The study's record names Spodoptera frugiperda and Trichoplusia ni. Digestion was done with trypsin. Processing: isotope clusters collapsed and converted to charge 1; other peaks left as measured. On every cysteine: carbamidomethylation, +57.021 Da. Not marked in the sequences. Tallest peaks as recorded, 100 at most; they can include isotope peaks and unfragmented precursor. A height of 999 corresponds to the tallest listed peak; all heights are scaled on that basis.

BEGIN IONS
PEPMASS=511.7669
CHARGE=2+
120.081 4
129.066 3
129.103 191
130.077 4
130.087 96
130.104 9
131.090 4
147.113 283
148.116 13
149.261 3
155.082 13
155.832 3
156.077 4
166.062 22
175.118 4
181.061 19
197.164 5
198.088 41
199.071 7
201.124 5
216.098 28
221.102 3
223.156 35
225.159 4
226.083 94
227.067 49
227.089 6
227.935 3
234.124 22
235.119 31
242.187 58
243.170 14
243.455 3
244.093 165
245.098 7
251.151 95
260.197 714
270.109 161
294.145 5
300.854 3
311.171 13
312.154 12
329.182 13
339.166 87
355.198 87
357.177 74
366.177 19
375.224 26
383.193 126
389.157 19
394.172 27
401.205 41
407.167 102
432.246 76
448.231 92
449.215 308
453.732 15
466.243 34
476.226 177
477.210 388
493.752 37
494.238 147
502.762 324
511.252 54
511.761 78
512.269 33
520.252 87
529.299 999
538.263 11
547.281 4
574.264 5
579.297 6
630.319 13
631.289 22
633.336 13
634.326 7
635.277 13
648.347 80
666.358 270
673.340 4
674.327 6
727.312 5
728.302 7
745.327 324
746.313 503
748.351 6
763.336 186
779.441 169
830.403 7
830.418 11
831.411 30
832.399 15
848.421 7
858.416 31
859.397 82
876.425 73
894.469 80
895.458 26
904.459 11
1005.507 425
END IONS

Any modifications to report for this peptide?
None.

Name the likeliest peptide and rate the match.
QDIHPGDLK (0.99)

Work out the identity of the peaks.
  129.103 y1-H2O
  130.087 y1-NH3
  130.104 y1-H2O isotope
  131.090 y1-NH3 isotope
  147.113 y1
  148.116 y1 isotope
  155.082 internal PG
  216.098 a2
  223.156 internal IH-CO
  226.083 b2-H2O
  227.067 b2-NH3
  227.089 b2-H2O isotope
  235.119 internal HP
  242.187 y2-H2O
  243.170 y2-NH3
  244.093 b2
  245.098 b2 isotope
  251.151 internal IH
  260.197 y2
  270.109 internal PGD
  329.182 a3
  339.166 b3-H2O
  357.177 b3
  366.177 internal DIH
  375.224 y3
  383.193 internal PGDL
  407.167 internal HPGD
  432.246 y4
  466.243 a4
  476.226 b4-H2O
  477.210 b4-NH3
  494.238 b4
  502.762 prec-H2O++
  529.299 y5
  574.264 b5-NH3
  631.289 b6-NH3
  648.347 y6-H2O
  666.358 y6
  745.327 b7-H2O
  746.313 b7-NH3
  763.336 b7
  779.441 y7
  848.421 a8
  858.416 b8-H2O
  859.397 b8-NH3
  876.425 b8
  894.469 y8

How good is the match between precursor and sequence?
The calculated value is m/z 511.7669, and the resulting error is 0.0 ppm.